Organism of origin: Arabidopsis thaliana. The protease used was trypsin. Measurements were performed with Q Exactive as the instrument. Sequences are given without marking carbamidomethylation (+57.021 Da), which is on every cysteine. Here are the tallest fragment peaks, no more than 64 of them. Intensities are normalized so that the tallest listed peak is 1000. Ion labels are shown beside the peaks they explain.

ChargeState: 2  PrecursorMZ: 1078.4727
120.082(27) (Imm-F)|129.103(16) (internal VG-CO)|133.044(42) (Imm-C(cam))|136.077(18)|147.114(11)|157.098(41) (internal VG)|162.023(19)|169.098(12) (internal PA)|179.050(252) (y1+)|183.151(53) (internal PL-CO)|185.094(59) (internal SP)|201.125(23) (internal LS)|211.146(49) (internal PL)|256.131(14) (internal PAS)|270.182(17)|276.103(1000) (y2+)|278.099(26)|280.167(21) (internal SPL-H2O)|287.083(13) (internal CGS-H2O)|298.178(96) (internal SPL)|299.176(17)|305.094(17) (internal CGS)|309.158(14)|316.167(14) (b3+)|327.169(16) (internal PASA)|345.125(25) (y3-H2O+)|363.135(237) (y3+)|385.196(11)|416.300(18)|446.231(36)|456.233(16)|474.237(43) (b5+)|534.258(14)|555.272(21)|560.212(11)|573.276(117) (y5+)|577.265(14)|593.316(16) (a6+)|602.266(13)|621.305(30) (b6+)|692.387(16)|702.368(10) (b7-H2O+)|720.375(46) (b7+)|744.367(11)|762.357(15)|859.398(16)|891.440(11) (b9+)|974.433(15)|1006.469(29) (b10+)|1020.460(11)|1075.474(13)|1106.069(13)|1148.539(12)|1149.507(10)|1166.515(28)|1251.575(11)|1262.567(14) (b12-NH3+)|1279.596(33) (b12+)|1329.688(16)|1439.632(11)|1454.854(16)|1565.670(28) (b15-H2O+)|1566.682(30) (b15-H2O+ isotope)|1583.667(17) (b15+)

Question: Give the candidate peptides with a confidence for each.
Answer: FPASAFVGNDCLCGSPLSPC (prob. 99%)

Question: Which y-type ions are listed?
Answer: y1, y2, y3 and y5.

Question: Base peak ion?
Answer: Peak at m/z 276.103, assigned y2+: the last 2 residues (PC), charge 1+.